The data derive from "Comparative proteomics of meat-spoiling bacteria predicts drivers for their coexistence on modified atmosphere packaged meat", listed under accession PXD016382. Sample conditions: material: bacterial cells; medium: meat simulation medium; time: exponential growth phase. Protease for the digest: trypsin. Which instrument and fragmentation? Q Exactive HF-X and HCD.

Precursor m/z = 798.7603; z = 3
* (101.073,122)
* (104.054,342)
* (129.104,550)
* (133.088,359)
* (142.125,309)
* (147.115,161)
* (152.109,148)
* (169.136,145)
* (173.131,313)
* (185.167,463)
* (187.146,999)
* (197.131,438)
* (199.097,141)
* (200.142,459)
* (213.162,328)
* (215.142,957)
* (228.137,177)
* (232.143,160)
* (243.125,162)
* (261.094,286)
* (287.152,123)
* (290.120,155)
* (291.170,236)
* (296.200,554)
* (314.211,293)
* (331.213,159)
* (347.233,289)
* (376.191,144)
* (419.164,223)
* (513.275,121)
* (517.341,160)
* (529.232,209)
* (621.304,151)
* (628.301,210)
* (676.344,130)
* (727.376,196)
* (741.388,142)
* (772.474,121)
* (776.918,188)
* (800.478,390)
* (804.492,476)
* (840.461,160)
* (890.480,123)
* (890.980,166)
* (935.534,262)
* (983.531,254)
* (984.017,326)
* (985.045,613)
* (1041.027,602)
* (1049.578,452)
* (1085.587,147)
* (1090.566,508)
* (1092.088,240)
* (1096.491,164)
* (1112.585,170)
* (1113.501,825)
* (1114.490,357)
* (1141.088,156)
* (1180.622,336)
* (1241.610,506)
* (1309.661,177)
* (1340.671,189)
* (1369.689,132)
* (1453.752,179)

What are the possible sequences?
LTVDGEQVVLVKPTTYMNDSGK
Estimated confidence: fairly confident, 90%

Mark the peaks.
* 147.115 = y1
* 291.170 = y3
* 1113.501 = y10
* 621.304 = y11^2
* 1340.671 = y12
* 1453.752 = y13
* 727.376 = y13^2
* 776.918 = y14^2
* 890.480 = y16^2
* 1041.027 = y19^2
* 1090.566 = y20^2
* 1141.088 = y21^2
* 215.142 = b2
* 314.211 = b3
* 129.104 = y1-H2O
* 197.131 = b2-H2O
* 296.200 = b3-H2O
* 187.146 = a2
* 101.073 = Imm-Q
* 104.054 = Imm-M
* 890.980 = y16^2 13C

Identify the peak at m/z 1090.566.
The peak at m/z 1090.566 is assigned to y20^2, which represents the last 20 residues (VDGEQVVLVKPTTYMNDSGK), charge 2+.